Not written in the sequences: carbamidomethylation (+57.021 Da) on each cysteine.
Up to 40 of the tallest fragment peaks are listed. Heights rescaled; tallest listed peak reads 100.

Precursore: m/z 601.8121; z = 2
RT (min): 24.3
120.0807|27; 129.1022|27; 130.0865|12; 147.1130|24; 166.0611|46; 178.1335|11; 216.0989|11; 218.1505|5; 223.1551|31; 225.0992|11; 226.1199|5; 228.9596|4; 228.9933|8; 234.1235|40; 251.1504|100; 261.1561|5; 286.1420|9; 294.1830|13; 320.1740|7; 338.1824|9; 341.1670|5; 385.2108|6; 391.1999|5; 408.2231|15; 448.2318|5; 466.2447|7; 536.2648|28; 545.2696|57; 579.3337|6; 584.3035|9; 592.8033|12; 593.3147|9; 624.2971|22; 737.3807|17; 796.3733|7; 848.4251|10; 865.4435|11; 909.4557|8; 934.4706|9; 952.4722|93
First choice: LHSQLSENFK [0.99]
Mods: none
Chemical formula: C53H83N15O17
Precursor mass error: +0.4 ppm
Ions assigned:
120.0807|27 = imm F; 129.1022|27 = y1-H2O; 130.0865|12 = y1-NH3; 147.1130|24 = y1; 166.0611|46 = unknown; 178.1335|11 = unknown; 216.0989|11 = int SQ; 218.1505|5 = unknown; 223.1551|31 = a2; 225.0992|11 = int HS; 226.1199|5 = unknown; 228.9596|4 = unknown; 228.9933|8 = unknown; 234.1235|40 = unknown; 251.1504|100 = b2; 261.1561|5 = unknown; 286.1420|9 = unknown; 294.1830|13 = y2; 320.1740|7 = b3-H2O; 338.1824|9 = b3; 341.1670|5 = unknown; 385.2108|6 = unknown; 391.1999|5 = y3-NH3; 408.2231|15 = y3; 448.2318|5 = b4-H2O; 466.2447|7 = b4; 536.2648|28 = y9-H2O^2+; 545.2696|57 = y9^2+; 579.3337|6 = b5; 584.3035|9 = unknown; 592.8033|12 = parent-H2O^2+; 593.3147|9 = unknown; 624.2971|22 = y5; 737.3807|17 = y6; 796.3733|7 = unknown; 848.4251|10 = y7-NH3; 865.4435|11 = y7; 909.4557|8 = b8; 934.4706|9 = y8-H2O; 952.4722|93 = y8

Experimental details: Recorded for this sample: organism: Metallosphaera javensis; material: whole cells; treatment: none (host monoculture). The digest was prepared with trypsin. The mass spectrometer used was Orbitrap Exploris 480, with HCD as the fragmentation method.